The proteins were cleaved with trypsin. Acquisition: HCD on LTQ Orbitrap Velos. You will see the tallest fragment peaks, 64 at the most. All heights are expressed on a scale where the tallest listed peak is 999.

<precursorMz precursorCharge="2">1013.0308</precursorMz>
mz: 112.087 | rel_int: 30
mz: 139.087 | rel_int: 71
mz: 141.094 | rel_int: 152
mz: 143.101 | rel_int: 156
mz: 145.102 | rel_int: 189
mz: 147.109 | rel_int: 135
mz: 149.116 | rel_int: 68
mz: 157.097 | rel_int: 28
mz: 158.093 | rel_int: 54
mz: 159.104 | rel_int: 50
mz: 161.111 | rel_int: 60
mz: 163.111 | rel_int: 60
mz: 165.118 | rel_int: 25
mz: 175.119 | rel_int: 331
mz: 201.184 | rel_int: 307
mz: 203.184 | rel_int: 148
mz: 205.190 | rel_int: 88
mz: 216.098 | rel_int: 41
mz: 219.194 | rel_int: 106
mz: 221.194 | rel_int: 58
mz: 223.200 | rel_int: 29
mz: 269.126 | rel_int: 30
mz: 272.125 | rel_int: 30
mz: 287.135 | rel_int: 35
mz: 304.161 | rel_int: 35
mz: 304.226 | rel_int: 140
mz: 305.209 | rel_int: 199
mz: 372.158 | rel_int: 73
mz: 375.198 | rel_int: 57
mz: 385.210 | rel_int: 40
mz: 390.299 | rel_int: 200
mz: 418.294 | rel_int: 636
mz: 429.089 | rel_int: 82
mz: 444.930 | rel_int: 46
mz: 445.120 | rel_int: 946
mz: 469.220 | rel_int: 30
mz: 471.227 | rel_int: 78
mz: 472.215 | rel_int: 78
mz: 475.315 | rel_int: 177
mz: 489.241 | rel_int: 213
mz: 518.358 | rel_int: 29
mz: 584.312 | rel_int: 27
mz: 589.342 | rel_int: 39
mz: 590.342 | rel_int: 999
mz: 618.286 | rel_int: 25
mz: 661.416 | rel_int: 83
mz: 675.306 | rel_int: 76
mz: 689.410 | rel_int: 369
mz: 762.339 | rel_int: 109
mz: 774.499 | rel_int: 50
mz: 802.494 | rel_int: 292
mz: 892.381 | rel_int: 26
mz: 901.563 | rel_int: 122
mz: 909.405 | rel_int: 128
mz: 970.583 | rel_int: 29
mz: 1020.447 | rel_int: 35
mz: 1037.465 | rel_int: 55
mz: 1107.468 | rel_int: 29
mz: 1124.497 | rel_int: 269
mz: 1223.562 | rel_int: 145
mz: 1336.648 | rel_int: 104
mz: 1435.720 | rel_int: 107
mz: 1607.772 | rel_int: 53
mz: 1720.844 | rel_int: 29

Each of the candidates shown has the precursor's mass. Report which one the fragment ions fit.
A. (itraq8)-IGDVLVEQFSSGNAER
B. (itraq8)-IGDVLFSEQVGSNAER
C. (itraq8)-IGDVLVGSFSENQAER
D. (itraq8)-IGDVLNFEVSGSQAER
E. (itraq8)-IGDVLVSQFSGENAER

The answer is E.

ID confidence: very high
Peak assignments: 590.342 [b_3], 418.294 [b_1], 689.410 [b_4], 175.119 [y_1], 802.494 [b_5], 1124.497 [y_10], 489.241 [y_4], 390.299 [a_1], 305.209 [cleaved tag], 475.315 [b_2], 1223.562 [y_11], 909.405 [y_8], 901.563 [b_6], 762.339 [y_7], 1435.720 [y_13], 1336.648 [y_12], 661.416 [a_4], 471.227 [y_4-H2O], 472.215 [y_4-NH3], 675.306 [y_6], 375.198 [y_3], 1037.465 [y_9], 158.093 [y_1-NH3], 1607.772 [y_15], 774.499 [a_5], 216.098 [internal-SQ], 385.210 [internal-GDVL], 304.161 [y_2], 287.135 [y_2-NH3], 1020.447 [y_9-NH3], 112.087 [R-NH3 immonium], 272.125 [internal-GDV], 970.583 [b_7-H2O], 1107.468 [y_10-NH3], 892.381 [y_8-NH3], 618.286 [y_5]